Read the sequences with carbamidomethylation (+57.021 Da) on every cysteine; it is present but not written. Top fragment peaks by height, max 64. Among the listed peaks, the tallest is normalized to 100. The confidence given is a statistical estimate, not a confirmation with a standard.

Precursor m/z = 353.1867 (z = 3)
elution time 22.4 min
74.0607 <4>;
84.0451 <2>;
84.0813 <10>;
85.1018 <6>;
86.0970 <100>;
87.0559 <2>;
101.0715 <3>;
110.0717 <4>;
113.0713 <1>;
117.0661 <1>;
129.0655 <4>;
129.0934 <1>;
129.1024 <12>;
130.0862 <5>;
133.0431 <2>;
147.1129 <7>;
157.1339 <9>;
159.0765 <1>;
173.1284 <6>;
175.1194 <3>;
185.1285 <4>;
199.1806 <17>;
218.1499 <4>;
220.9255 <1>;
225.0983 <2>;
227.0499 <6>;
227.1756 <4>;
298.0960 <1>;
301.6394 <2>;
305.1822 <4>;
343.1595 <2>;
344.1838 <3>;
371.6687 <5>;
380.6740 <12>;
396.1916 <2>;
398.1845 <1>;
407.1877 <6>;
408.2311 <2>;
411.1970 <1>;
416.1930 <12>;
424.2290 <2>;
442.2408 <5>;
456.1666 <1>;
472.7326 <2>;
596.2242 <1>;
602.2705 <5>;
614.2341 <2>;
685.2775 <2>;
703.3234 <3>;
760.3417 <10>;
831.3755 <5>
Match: IIAGTCHSAK
Confidence: 0.50
Other possibilities: ILAGTCHSAK, 0.50
The I/L forms fit the peaks equally well.
Assigned peaks (first sequence):
74.0607 → y1 2+
84.0813 → imm K-NH3
86.0970 → imm L/I
101.0715 → internal AG-CO
110.0717 → imm H
129.0655 → internal AG
129.1024 → y1-H2O
130.0862 → y1-NH3
133.0431 → imm C(cam)
147.1129 → y1
157.1339 → internal IA-CO
159.0765 → internal GT
185.1285 → internal IA
199.1806 → a2
218.1499 → y2
225.0983 → internal HS
227.1756 → b2
298.0960 → internal CH
301.6394 → y5 2+
305.1822 → y3
343.1595 → y6-H2O 2+
371.6687 → y7-H2O 2+
380.6740 → y7 2+
407.1877 → y8-H2O 2+
416.1930 → y8 2+
424.2290 → y4-H2O
442.2408 → y4
456.1666 → internal GTCH
472.7326 → y9 2+
602.2705 → y5
703.3234 → y6
760.3417 → y7
831.3755 → y8

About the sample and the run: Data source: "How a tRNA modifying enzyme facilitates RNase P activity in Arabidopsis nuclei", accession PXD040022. This sample is of Nicotiana benthamiana origin. Conditions of this sample: material: leaves; extract: immunoprecipitation. Protein digestion was performed with trypsin. Measurements were performed with Q Exactive as the instrument.